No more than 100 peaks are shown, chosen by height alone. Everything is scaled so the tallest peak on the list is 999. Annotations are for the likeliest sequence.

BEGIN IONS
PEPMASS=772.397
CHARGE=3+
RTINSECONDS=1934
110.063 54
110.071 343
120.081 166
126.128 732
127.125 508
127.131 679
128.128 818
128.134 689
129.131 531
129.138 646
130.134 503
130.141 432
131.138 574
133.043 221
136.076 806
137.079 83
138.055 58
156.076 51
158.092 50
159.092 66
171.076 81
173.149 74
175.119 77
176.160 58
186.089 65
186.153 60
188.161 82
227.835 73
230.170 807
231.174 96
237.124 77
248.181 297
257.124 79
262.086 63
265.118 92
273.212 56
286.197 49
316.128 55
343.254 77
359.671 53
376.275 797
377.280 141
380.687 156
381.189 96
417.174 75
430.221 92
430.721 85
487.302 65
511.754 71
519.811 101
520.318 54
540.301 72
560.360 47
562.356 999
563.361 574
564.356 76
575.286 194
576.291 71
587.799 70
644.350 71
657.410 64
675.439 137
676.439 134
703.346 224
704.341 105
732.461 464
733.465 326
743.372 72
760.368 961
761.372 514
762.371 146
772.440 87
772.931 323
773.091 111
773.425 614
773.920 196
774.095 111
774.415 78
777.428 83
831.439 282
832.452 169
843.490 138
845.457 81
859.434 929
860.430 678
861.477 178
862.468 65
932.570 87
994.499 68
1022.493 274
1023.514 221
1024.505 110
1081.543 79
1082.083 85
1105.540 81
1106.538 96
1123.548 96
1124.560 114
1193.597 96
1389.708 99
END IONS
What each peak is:
376.275 y1
562.356 y2
675.439 y3
732.461 y4
575.286 b3
703.346 b4
760.368 b5
859.434 b6
1022.493 b7
1123.548 b8
843.490 y5-NH3
1105.540 b8-H2O
831.439 a6
994.499 a7
158.092 internal QG-CO
186.089 internal QG
237.124 internal YT-CO
257.124 internal AQG
262.086 internal TC(+57.02)
265.118 internal YT
133.043 imm(C(cam))
136.076 imm(Y)
159.092 imm(W)
230.170 cleaved tag
126.128 reporter
127.125 reporter
127.131 reporter
128.128 reporter
128.134 reporter
129.131 reporter
129.138 reporter
130.134 reporter
130.141 reporter
131.138 reporter
137.079 imm(Y) M+1
231.174 cleaved tag M+1
377.280 y1 M+1
563.361 y2 M+1
576.291 b3 M+1
733.465 y4 M+1
761.372 b5 M+1
762.371 b5 M+2
860.430 b6 M+1
1106.538 b8-H2O M+1
1124.560 b8 M+1
Putative peptide: (+229.16)-ESEQGVYTC(+57.02)TAQGIWK(+229.16) 0.99
Modified residues: a TMT 6/10/11-plex tag on the N-terminus, carbamidomethylation on C9 and a TMT 6/10/11-plex tag on K16 | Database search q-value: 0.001 | Protein match: Complement C1r subcomponent (C1R, P00736) | Residues: 421-436 | Precursor neutral mass: 2314.169 Da | Residues the ladder does not order: E1-E3, C9-Q12

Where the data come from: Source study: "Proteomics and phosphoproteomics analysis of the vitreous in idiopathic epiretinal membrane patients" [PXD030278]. Organism(s): Homo sapiens. Experimental condition: material: vitreous humor. The proteins were cleaved with trypsin. MS instrument: Orbitrap Exploris 480 | fragmentation: HCD.